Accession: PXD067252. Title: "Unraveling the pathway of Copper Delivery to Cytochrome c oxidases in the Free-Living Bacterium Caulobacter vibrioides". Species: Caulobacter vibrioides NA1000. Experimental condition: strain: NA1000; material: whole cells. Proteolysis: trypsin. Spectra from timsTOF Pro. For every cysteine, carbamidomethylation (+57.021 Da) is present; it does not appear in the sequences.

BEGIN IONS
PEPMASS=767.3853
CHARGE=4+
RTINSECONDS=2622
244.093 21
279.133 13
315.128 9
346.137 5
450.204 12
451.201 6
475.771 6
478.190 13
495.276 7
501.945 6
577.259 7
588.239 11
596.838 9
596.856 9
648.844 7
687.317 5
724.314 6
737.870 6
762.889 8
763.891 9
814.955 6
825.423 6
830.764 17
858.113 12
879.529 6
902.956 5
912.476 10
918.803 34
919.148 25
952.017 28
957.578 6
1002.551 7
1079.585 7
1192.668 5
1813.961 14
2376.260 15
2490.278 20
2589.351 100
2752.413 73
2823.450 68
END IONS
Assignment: GGEAYVDYAHTPDGLQTVLEALRPHTAGK
Assignment confidence: high, 90%
PTMs: none
Molecular formula: C135H208N38O44
Theoretical neutral mass: 3065.5207 Da
Precursor error: -2.8 ppm
Explained intensity: 64%
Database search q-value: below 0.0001
Protein: UDP-N-acetylmuramoyl-L-alanyl-D-glutamate--2,6-diaminopimelate ligase (murE, Q9A595)
Measured neutral mass: 3065.512 Da
Matched peaks:
| m/z | ion |
|---|---|
| 879.529 | y8 |
| 475.771 | y9^2 |
| 1079.585 | y10 |
| 1192.668 | y11 |
| 596.838 | y11^2 |
| 952.017 | y18^2 |
| 1002.551 | y19^2 |
| 2490.278 | y23 |
| 830.764 | y23^3 |
| 2589.351 | y24 |
| 2752.413 | y25 |
| 2823.450 | y26 |
| 244.093 | b3 |
| 315.128 | b4 |
| 478.190 | b5 |
| 577.259 | b6 |
| 495.276 | y5-H2O |
| 762.889 | prec-H2O^4 |